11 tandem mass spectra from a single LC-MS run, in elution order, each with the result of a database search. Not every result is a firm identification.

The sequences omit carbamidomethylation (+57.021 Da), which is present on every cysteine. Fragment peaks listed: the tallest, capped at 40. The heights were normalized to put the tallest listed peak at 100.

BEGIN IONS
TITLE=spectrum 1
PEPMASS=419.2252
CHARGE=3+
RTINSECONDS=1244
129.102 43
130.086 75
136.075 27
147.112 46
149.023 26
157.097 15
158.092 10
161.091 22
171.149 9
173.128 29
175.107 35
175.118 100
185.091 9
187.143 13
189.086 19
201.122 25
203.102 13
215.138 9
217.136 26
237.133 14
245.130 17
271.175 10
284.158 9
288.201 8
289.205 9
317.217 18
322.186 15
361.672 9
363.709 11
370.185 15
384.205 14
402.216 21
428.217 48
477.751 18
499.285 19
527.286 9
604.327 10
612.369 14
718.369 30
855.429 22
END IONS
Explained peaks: 147.112 = y1 +K, 317.217 = y3 +GI, 604.327 = y6 +ATD, 718.369 = y7 +N, 855.429 = y8 +H, 428.217 = y8^2+, 477.751 = y9^2+ +V, 527.286 = y10^2+ +V, 203.102 = b2 +TT, 129.102 = y1-H2O, 130.086 = y1-NH3, 185.091 = b2-H2O, 284.158 = b3-H2O, 175.107 = a2
Candidate peptides:
1. TTVVHNATDGIK, near certain
Chemical formula: C53H90N16O19 | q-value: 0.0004 | Protein match: Calcium/calmodulin-dependent protein kinase type II subunit gamma (Camk2g, Q923T9) | Position in protein: 368-379 | Organism: Mus musculus | Measured neutral mass: 1254.654 Da | Specificity: one end was not made by the enzyme

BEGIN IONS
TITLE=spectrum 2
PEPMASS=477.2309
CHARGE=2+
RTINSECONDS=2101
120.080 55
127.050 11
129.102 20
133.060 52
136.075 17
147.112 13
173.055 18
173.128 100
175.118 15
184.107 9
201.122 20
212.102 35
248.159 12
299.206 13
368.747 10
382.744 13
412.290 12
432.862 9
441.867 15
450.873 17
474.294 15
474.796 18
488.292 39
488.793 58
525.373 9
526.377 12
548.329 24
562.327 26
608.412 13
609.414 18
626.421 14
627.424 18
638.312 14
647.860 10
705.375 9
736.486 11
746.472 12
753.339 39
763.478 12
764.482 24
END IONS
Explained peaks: 147.112 = y1 +K, 248.159 = y2 +T, 638.312 = y5 +FNE, 753.339 = y6 +D, 201.122 = b2 +SL, 129.102 = y1-H2O, 173.128 = a2, 120.080 = immonium F
Candidate peptides:
1. SLDFNETK, likely
Measured neutral mass: 952.447 Da

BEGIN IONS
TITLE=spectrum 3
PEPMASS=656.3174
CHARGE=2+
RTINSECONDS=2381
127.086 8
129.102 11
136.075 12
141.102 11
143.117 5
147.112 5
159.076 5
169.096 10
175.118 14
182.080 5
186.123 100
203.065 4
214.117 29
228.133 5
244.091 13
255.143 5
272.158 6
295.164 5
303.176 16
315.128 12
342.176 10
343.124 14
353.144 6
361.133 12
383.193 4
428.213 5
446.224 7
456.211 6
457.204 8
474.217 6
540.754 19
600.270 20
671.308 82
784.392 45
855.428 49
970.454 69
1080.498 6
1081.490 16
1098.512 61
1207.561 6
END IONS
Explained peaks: 175.118 = y1 +R, 303.176 = y2 +Q, 600.270 = y5 +D[Dehydrated]AE, 671.308 = y6 +A, 784.392 = y7 +I, 855.428 = y8 +A, 428.213 = y8^2+, 970.454 = y9 +D, 1098.512 = y10 +Q, 214.117 = b2 +NV, 342.176 = b3 +Q, 457.204 = b4 +D, 1080.498 = y10-H2O, 1081.490 = y10-NH3, 540.754 = y10-H2O^2+, 186.123 = a2, 228.133 = VQ internal, 244.091 = QD internal, 315.128 = QDA internal
Candidate peptides:
1. NVQDAIAD[Dehydrated]AEQR, likely
2. NVQDAIADAE[Dehydrated]QR, long shot
Positional isomers that this scan does not fully resolve.
Protein match: Keratin, type II cytoskeletal 2 epidermal (KRT2, P35908) | Position in protein: 419-430 | Organism: Homo sapiens | Measured neutral mass: 1310.620 Da

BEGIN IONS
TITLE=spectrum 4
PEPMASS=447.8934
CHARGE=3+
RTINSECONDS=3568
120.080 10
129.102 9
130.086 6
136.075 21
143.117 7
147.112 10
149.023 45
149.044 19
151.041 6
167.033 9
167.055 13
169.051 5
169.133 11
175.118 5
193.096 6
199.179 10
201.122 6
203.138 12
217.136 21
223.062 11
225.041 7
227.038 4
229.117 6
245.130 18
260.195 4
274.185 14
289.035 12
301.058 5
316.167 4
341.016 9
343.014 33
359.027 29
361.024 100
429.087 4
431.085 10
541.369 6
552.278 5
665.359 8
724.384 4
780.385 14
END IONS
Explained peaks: 147.112 = y1 +K, 260.195 = y2 +I, 129.102 = y1-H2O, 130.086 = y1-NH3, 193.096 = a2, 136.075 = immonium Y
Candidate peptides:
1. GYDLKPDAIAIK plus a calcium ion in place of two protons (+37.947 Da), site not determined, long shot
Measured neutral mass: 1340.658 Da

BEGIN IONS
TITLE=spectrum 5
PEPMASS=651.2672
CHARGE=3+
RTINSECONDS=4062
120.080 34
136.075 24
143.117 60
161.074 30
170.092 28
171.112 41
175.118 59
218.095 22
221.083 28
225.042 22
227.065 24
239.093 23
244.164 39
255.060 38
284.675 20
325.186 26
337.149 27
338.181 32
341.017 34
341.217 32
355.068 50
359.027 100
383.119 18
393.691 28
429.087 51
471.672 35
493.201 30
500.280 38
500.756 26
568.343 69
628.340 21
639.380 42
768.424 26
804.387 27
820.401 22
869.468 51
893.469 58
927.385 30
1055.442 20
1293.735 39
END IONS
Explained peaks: 175.118 = y1 +R, 500.280 = y4 +PVE, 429.087 = b4, 161.074 = a2, 136.075 = immonium Y
Candidate peptides:
1. GMSDYSETTAEIEPVER with a potassium ion in place of a proton (+37.956 Da) (unlocalised), toss-up
Measured neutral mass: 1950.780 Da

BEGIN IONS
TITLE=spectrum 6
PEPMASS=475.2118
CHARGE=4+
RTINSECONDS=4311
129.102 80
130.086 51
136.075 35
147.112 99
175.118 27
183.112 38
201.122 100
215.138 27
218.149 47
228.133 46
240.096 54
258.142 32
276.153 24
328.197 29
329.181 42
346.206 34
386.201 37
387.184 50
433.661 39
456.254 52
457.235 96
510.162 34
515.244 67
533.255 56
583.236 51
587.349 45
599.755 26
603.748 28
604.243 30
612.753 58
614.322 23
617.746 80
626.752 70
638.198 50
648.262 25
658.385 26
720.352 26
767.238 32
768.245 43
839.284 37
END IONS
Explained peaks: 147.112 = y1 +K, 276.153 = y2 +E, 533.255 = y4 +EQ, 129.102 = y1-H2O, 130.086 = y1-NH3, 258.142 = y2-H2O, 386.201 = y3-H2O, 387.184 = y3-NH3, 515.244 = y4-H2O, 215.138 = a2
Candidate peptides:
1. LEQQVDDLEGSLEQEK, carrying a calcium ion in place of two protons (+37.947 Da) at an undetermined site, toss-up
Measured neutral mass: 1896.818 Da

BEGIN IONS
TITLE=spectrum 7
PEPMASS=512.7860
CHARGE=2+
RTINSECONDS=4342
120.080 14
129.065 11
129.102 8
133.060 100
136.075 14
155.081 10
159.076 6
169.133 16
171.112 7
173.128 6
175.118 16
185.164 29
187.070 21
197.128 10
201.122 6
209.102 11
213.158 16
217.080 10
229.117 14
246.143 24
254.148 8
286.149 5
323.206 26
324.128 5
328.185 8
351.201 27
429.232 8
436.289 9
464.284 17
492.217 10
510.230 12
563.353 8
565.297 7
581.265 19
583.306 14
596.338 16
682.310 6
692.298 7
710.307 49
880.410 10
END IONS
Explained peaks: 133.060 = y1 +N, 246.143 = y2 +L, 596.338 = y6, 213.158 = b2 +VL, 328.185 = b3 +D, 429.232 = b4 +T, 583.306 = b6 +PG, 229.117 = y2-NH3, 565.297 = b6-H2O, 185.164 = a2, 254.148 = GPV internal, 351.201 = PGPV internal, 464.284 = PGPVL internal
Candidate peptides:
1. VLDTPGPVLN, near certain
Chemical formula: C46H77N11O15 | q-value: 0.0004 | Protein match: Titin (Ttn, A2ASS6) | Position in protein: 22653-22662 | Organism: Mus musculus | Measured neutral mass: 1023.557 Da | Specificity: one end was not made by the enzyme

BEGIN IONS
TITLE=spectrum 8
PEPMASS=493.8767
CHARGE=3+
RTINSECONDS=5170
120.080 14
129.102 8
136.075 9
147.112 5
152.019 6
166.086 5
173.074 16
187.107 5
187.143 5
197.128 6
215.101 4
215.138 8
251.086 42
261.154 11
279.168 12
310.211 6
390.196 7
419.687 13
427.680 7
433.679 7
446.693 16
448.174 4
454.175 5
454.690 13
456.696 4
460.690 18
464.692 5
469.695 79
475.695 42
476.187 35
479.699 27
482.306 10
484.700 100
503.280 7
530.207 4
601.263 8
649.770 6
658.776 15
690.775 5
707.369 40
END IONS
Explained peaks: none made
Candidate peptides: unidentified
Measured neutral mass: 1478.608 Da

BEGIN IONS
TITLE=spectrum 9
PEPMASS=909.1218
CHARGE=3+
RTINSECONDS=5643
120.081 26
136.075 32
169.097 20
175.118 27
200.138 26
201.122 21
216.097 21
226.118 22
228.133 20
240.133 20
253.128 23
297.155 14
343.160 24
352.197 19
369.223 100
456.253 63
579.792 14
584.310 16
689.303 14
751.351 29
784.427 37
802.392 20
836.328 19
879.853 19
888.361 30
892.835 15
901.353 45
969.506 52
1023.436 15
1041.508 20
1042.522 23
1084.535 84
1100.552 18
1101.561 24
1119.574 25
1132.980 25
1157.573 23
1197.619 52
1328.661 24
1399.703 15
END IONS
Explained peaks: 175.118 = y1 +R, 369.223 = y3 +PP, 456.253 = y4 +S, 584.310 = y5 +Q, 784.427 = y7 +SL, 969.506 = y9 +GQ, 1084.535 = y10 +N[Deamidated], 1197.619 = y11 +L, 1328.661 = y12 +M, 1399.703 = y13 +A, 689.303 = b7, 802.392 = b8 +L, 1100.552 = b11 +AQV, 1157.573 = b12 +G, 352.197 = y3-NH3, 240.133 = b3-H2O, 169.097 = PA internal, 200.138 = QV-CO internal, 201.122 = SL internal, 216.097 = SQ internal, 226.118 = GPA internal, 228.133 = QV internal, 297.155 = GPAA internal, 1101.561 = b11 M+1
Candidate peptides:
1. VASSSQELAQVGPAAMLN[Deamidated]GQSLQSPPR as its M+1 isotope, very likely
Chemical formula: C114H190N34O41S | Protein match: Synaptopodin 2-like protein (Synpo2l, Q8BWB1) | Position in protein: 395-421 | Organism: Mus musculus | Measured neutral mass: 2724.344 Da (M+1 peak)

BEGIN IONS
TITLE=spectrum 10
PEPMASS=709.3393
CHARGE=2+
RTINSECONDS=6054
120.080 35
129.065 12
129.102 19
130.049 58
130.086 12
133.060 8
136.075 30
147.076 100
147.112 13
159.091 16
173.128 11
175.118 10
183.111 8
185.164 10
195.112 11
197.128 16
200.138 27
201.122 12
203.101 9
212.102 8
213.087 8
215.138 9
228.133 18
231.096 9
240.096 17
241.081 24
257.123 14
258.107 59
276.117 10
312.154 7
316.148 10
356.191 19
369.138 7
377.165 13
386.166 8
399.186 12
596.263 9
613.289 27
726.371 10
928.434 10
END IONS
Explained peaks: 147.076 = y1 +Q, 276.117 = y2 +E, 377.165 = y3 +T, 228.133 = b2 +NL, 356.191 = b3 +Q, 613.289 = b5 +QE, 726.371 = b6 +I, 928.434 = b8 +SD, 129.065 = y1-H2O, 130.049 = y1-NH3, 258.107 = y2-H2O, 596.263 = b5-NH3, 200.138 = a2, 173.128 = IS-CO internal, 183.111 = IS-H2O internal, 197.128 = LT-H2O internal, 201.122 = IS internal, 203.101 = TE-CO internal, 213.087 = TE-H2O internal, 215.138 = LT internal, 231.096 = TE internal, 257.123 = QQ internal, 316.148 = ISD internal, 386.166 = QQE internal
Candidate peptides:
1. NLQQEISDLTEQ, near certain
Chemical formula: C58H96N16O25 | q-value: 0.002 | Measured neutral mass: 1416.664 Da | Specificity: one end was not made by the enzyme

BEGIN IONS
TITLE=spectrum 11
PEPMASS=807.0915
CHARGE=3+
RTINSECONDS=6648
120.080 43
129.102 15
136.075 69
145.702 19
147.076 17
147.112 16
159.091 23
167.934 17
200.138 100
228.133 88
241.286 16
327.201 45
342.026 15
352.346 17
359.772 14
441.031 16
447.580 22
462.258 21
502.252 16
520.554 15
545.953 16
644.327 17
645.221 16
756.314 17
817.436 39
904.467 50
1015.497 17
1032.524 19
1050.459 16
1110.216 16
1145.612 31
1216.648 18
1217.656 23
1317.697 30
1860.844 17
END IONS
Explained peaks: 147.112 = y1 +K, 462.258 = y4 +SEV, 817.436 = y8, 904.467 = y9 +S, 1032.524 = y10 +Q, 1145.612 = y11 +L, 1216.648 = y12 +A, 1317.697 = y13 +T, 228.133 = b2 +NL, 327.201 = b3 +V, 644.327 = b6 +TDT, 129.102 = y1-H2O, 1015.497 = y10-NH3, 200.138 = a2, 136.075 = immonium Y, 1217.656 = y12 M+1
Candidate peptides:
1. NLVTDTPVYVTALQSGINASEVK, near certain
Chemical formula: C106H175N27O37 | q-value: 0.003 | Protein match: Nebulin (Neb, A0A571BF58) | Position in protein: 5370-5392 | Organism: Mus musculus | Measured neutral mass: 2418.253 Da | Specificity: one end was not made by the enzyme

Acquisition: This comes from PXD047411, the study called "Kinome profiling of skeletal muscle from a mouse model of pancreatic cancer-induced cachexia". Taxon: Mus musculus. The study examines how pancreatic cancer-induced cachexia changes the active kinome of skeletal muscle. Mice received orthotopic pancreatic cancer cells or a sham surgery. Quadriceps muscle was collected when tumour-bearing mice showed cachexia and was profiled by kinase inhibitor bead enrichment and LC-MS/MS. Sample conditions: strain: C57BL/6J; material: quadriceps muscle; extract: multiplexed kinase inhibitor bead enrichment. The proteins had been digested by trypsin. Instrument and fragmentation method: Q Exactive HF, HCD.